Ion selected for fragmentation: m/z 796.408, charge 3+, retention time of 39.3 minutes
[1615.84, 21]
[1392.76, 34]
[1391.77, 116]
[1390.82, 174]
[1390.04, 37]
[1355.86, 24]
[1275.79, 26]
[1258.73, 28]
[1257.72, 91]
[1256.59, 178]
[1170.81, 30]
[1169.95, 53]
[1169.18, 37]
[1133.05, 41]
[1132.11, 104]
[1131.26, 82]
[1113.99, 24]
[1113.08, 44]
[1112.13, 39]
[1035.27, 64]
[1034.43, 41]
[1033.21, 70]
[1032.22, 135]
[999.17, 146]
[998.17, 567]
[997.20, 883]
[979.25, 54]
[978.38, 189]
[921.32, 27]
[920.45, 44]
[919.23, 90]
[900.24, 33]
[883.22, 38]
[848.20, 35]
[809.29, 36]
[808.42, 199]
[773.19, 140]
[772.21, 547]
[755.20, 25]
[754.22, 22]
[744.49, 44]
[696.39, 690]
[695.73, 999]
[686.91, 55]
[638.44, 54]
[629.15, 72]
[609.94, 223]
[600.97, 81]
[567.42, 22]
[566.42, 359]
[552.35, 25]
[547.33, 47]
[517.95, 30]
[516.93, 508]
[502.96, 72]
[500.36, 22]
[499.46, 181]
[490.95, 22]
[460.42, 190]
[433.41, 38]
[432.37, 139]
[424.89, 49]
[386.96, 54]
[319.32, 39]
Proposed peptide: [iTRAQ8plex]-REEEALVSGDPQPQDLGSR
Posterior probability: 99%
Elemental formula: C92[13C]7H163N30[15N]O37 | Backbone bonds with an ion: 10 of 18 | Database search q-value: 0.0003 | Stretches of unproven order: R1-E4, P13-D15, L16-R19
Interpreted peaks: [(695.73, "b10(2+)"), (997.20, "y9"), (998.17, "y9+i"), (772.21, "y7"), (516.93, "b6(2+)"), (566.42, "b7(2+)"), (609.94, "b8(2+)"), (808.42, "b12(2+)"), (460.42, "b5(2+)"), (978.38, "b15(2+)"), (499.46, "y9(2+)"), (1256.59, "y12"), (773.19, "y7+i"), (432.37, "y4"), (1032.22, "b6"), (1257.72, "y12+i"), (919.23, "b5"), (1131.26, "b7"), (1033.21, "b6+i"), (638.44, "b9(2+)"), (744.49, "b11(2+)"), (433.41, "y4+i"), (883.22, "y8-17"), (848.20, "b4"), (900.24, "y8"), (755.20, "y7-17"), (754.22, "y7-18"), (1615.84, "b12")]

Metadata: The material is from Rattus rattus. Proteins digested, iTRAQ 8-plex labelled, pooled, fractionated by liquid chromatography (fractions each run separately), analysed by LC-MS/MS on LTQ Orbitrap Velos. Sample conditions: material: INS-1E insulinoma cells; strain: INS-1E. Protein cleavage by trypsin. Fragmentation was carried out by CID, with LTQ Orbitrap Velos as the instrument. Fragment masses are of low resolution, good to about 0.5 m/z.